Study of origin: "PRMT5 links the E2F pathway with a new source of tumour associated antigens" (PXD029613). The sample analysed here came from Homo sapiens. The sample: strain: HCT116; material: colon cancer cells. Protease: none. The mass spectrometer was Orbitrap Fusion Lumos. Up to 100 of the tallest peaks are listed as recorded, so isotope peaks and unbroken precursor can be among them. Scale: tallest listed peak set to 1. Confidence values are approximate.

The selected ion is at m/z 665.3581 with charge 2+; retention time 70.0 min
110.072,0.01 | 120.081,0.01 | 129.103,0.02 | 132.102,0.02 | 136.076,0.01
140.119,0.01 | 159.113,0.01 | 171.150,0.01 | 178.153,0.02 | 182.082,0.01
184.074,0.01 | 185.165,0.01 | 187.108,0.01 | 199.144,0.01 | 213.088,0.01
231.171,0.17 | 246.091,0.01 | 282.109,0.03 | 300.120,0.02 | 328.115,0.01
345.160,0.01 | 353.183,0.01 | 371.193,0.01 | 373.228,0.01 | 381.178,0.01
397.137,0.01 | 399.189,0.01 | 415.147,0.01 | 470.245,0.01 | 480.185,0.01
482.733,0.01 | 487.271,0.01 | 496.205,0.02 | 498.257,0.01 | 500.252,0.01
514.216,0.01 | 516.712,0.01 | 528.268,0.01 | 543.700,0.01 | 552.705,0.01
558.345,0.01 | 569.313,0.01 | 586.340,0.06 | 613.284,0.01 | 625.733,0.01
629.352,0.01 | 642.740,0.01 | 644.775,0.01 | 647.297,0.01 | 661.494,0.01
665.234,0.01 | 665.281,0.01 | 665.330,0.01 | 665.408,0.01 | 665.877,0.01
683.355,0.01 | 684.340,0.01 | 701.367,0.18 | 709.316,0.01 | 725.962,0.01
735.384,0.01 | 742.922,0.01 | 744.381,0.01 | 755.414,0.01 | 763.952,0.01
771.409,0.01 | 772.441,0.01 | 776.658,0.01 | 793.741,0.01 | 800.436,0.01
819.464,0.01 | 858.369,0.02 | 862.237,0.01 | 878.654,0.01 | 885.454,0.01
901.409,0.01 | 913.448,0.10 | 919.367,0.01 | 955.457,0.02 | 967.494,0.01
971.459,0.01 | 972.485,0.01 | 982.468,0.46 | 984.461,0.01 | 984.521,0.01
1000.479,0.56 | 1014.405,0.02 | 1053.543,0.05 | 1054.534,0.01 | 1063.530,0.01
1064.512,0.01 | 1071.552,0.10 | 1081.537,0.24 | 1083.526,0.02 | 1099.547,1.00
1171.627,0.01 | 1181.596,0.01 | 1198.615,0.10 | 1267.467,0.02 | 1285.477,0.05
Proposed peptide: KLMNVDPDSVVL (confidence 99%)
Modified residues: none; Elemental formula: C58H100N14O19S; Theoretical neutral mass: 1328.7010 Da; Mass error: +0.5 ppm; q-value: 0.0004; From protein: Growth arrest and DNA damage-inducible protein GADD45 beta (GADD45B, O75293); Protein positions: 45-56; Organism: Homo sapiens; Stretches of unproven order: K1-M3, P7-D8
Assigned peaks:
132.102	y1
159.113	internal-SV-CO
171.150	internal-VV-CO
187.108	internal-SV
199.144	internal-VV
213.088	internal-DP
231.171	y2
246.091	internal-MN
282.109	internal-PDS-H2O
300.120	internal-PDS
328.115	internal-DPD
345.160	internal-MNV
373.228	b3
399.189	internal-PDSV
415.147	internal-DPDS
470.245	b4-NH3
487.271	b4
498.257	internal-PDSVV
558.345	a5
569.313	b5-NH3
586.340	b5
629.352	y6
683.355	b6-H2O
684.340	b6-NH3
701.367	b6
744.381	y7
885.454	a8
913.448	b8
972.485	a9
982.468	b9-H2O
1000.479	b9
1071.552	a10
1081.537	b10-H2O
1099.547	b10
1181.596	b11-NH3
1198.615	b11